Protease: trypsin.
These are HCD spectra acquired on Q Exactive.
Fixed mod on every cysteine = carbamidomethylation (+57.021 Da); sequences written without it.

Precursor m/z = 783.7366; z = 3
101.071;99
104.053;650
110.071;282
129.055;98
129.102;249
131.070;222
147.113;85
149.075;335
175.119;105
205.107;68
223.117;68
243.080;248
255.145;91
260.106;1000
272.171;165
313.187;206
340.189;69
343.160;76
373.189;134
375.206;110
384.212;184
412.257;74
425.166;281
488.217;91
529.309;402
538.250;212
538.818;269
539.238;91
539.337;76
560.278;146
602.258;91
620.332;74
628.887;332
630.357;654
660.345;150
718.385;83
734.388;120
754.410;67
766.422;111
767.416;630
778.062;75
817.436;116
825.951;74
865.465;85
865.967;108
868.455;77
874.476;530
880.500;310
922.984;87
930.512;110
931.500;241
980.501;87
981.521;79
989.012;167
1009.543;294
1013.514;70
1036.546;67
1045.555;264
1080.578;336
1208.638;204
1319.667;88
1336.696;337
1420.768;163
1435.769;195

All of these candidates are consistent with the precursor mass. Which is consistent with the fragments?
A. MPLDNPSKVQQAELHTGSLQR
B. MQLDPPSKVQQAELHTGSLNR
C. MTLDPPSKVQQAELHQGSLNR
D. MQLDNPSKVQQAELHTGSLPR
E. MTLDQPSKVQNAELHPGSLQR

MQLDNPSKVQQAELHTGSLPR, option D. b and y ions that find a matching peak: 2 for A, 7 for B, 1 for C, 23 for D and 2 for E.

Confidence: 99%
Identified fragments: 101.071 (Q immonium) | 104.053 (M immonium) | 110.071 (H immonium) | 175.119 (y1) | 243.080 (b2-NH3) | 255.145 (y2-NH3) | 260.106 (b2) | 272.171 (y2) | 313.187 (PSK internal) | 343.160 (LDN internal) | 373.189 (b3) | 375.206 (y7-H2O 2+) | 384.212 (y7 2+) | 412.257 (PSKV internal) | 488.217 (b4) | 529.309 (y5) | 602.258 (b5) | 630.357 (y6) | 660.345 (y12-NH3 2+) | 718.385 (y13 2+) | 767.416 (y7) | 778.062 (precursor-NH3 3+) | 817.436 (y15-NH3 2+) | 825.951 (y15 2+) | 865.465 (y16-H2O 2+) | 865.967 (y16-NH3 2+) | 874.476 (y16 2+) | 880.500 (y8) | 922.984 (y17-NH3 2+) | 931.500 (y17 2+) | 980.501 (y18-NH3 2+) | 989.012 (y18 2+) | 1009.543 (y9) | 1013.514 (b9) | 1036.546 (y19-H2O 2+) | 1045.555 (y19 2+) | 1080.578 (y10) | 1208.638 (y11) | 1319.667 (y12-NH3) | 1336.696 (y12) | 1435.769 (y13)